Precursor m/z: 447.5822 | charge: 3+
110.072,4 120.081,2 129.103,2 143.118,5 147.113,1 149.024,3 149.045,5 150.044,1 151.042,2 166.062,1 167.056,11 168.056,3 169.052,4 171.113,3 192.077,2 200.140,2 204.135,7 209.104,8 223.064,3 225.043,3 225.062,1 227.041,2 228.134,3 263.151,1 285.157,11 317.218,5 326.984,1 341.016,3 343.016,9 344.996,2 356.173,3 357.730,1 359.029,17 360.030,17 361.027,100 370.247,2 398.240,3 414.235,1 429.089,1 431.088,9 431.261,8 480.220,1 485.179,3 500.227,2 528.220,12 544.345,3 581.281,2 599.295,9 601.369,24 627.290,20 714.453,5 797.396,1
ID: AHFDGVLGINIGK
Confidence: 0.99
Mods: none | Molecular formula: C61H97N17O17 | Calculated monoisotopic mass: 1339.7248 Da | Precursor mass error: -0.0 ppm | Cleavages seen: 10 of 12 | From protein: Dihydroorotate dehydrogenase (quinone) (pyrD, A0A4Q2E839) | Residues: 130-142 | Neutral mass: 1339.725 Da | Stretches of unproven order: A1-H2, D4-G5
Interpreted peaks:
110.072: Imm-H
120.081: Imm-F
129.103: y1-H2O
147.113: y1
204.135: y2
209.104: b2
285.157: internal-GIN
317.218: y3
356.173: b3
357.730: y7^2+
398.240: internal-LGIN
414.235: y4-NH3
431.261: y4
500.227: a5
528.220: b5
544.345: y5
599.295: a6
601.369: y6
627.290: b6
714.453: y7
797.396: b8

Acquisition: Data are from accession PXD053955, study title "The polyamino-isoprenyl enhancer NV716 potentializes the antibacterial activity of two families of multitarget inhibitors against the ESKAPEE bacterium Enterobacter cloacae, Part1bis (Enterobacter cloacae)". The sample material stems from Enterobacter cloacae. Conditions of this sample: strain: ATCC 23355; material: cell lysate; extract: streptavidin enrichment of click-labelled proteins. Enzymatic digestion was performed using trypsin. The mass spectrometer was Q Exactive Plus. Fragment peaks have been charge-reduced to 1+ wherever their charge could be determined.